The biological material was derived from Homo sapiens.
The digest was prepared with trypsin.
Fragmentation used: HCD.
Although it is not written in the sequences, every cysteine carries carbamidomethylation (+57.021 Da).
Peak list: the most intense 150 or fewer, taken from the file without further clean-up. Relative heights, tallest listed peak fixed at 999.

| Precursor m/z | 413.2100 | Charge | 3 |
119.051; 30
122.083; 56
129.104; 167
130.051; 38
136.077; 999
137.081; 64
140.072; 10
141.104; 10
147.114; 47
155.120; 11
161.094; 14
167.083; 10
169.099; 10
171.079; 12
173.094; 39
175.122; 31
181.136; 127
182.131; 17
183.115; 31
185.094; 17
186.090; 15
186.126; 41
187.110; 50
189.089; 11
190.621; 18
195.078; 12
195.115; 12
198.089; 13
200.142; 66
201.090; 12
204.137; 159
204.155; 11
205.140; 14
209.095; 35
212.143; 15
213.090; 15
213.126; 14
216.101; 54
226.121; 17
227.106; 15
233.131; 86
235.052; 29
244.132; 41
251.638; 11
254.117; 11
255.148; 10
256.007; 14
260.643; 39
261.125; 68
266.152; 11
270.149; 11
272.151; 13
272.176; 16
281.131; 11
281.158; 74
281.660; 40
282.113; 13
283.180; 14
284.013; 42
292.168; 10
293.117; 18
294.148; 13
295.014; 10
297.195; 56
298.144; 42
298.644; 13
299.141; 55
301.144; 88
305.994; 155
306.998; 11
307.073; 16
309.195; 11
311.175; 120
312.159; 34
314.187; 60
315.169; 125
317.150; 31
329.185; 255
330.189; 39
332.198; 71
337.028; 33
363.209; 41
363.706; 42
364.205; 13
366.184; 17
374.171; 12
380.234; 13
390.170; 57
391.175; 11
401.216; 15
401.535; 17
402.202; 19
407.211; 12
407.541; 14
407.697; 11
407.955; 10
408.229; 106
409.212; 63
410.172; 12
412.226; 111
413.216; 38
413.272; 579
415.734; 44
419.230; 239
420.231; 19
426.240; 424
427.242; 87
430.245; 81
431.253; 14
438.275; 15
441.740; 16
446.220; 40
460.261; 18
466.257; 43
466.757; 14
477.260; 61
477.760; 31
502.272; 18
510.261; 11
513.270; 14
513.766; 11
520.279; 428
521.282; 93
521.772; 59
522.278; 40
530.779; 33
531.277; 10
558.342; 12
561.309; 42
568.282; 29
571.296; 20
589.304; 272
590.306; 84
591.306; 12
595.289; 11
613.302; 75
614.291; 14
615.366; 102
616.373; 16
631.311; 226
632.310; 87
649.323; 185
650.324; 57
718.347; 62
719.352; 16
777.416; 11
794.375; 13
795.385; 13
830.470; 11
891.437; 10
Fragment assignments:
147.114 → y1 +K
204.137 → y2 +G
332.198 → y3 +Q
419.230 → y4 +S
520.279 → y5 +T
260.643 → y5²⁺
649.323 → y6 +E
200.142 → b2 +KA
329.185 → b3 +E
426.240 → b4 +P
589.304 → b5 +Y
718.347 → b6 +E
129.104 → y1-H2O
186.126 → y2-H2O
187.110 → y2-NH3
314.187 → y3-H2O
315.169 → y3-NH3
401.216 → y4-H2O
402.202 → y4-NH3
502.272 → y5-H2O
251.638 → y5-H2O²⁺
631.311 → y6-H2O
794.375 → y7-H2O
891.437 → y8-H2O
446.220 → y8-H2O²⁺
182.131 → b2-H2O
183.115 → b2-NH3
311.175 → b3-H2O
312.159 → b3-NH3
408.229 → b4-H2O
409.212 → b4-NH3
571.296 → b5-H2O
561.309 → a5
407.211 → prec-H2O³⁺
161.094 → int. TS-CO
171.079 → int. TS-H2O
173.094 → int. AE-CO
186.090 → int. QG
189.089 → int. TS
198.089 → int. SQ-H2O
201.090 → int. AE
209.095 → int. EP-H2O
216.101 → int. SQ
227.106 → int. EP
233.131 → int. PY-CO
261.125 → int. PY
293.117 → int. YE
298.144 → int. AEP
299.141 → int. TSQ-H2O
317.150 → int. TSQ
374.171 → int. TSQG
390.170 → int. EPY
136.077 → imm(Y)
137.081 → imm(Y) isotope
205.140 → y2 isotope
330.189 → b3 isotope
391.175 → int. EPY isotope
407.541 → prec-H2O³⁺ isotope
420.231 → y4 isotope
427.242 → b4 isotope
521.282 → y5 isotope
590.306 → b5 isotope
591.306 → b5 2nd isotope
632.310 → y6-H2O isotope
650.324 → y6 isotope
719.352 → b6 isotope
795.385 → y7-H2O isotope
Best match: KAEPYETSQGK
Confidence: 99%
PTMs: none | Precursor mass error: +7.7 ppm | Bond coverage: 9 of 10 | Protein match: Serine/threonine-protein kinase tousled-like 2 (TLK2, Q86UE8) | Neutral mass: 1236.608 Da | Stretches of unproven order: K1-A2